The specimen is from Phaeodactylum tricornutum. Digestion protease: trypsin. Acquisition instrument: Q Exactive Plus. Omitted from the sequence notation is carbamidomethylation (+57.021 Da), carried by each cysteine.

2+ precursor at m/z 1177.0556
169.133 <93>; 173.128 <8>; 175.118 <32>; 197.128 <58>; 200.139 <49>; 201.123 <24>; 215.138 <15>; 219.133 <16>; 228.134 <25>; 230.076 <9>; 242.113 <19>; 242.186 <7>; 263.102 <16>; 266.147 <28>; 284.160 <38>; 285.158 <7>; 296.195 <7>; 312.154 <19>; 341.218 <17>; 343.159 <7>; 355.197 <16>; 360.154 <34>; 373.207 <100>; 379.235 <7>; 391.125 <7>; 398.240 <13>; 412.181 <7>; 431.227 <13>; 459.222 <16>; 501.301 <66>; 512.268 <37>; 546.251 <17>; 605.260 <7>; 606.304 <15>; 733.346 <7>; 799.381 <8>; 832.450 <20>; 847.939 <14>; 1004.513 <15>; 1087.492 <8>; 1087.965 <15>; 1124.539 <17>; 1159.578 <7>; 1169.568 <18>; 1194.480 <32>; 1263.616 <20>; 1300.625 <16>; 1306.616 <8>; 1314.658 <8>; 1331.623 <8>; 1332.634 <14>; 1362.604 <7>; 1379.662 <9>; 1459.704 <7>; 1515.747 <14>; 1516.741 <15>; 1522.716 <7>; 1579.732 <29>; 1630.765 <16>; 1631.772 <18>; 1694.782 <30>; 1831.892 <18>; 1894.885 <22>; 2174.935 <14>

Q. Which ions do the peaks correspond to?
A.
mz,ion
373.207,y4
501.301,y5
284.160,int(PVS)
512.268,int(PVSLD)
360.154,b3
1694.782,y17
1579.732,y16
266.147,int(PVS-H2O)
201.123,y2-H2O
1894.885,y19
832.450,y8
312.154,int(DPV)
242.113,int(PGS)
1631.772,y17-CH4SO isotope
546.251,b5
263.102,b2
459.222,b4
219.133,y2
1630.765,y17-CH4SO
355.197,y4-H2O
1516.741,y16-CH4SO isotope
1004.513,y10
1515.747,y16-CH4SO
431.227,a4
230.076,int(DGG)
1314.658,y13-CH4SO
1522.716,y15
343.159,int(LDGG)
391.125,int(GDM[+15.9949]A)
733.346,y14 2+

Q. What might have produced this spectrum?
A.
1. FDPVSLDGGSSWTGDM[+15.9949]ALKPGSL	99%

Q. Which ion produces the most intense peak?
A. That peak, m/z 373.207, is y4: the last 4 residues (PGSL), charge 1+.

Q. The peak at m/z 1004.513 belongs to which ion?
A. The peak at m/z 1004.513 is the ion y10, which here means the last 10 residues (GDMALKPGSL), charge 1+.

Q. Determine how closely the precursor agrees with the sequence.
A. Against the calculated m/z of 1177.0545, the error is +1.0 ppm.

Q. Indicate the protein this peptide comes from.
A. Glucose-6-phosphate 1-epimerase (PTTT1_LOCUS5331, A0A8J9X038), residues 320 to 342.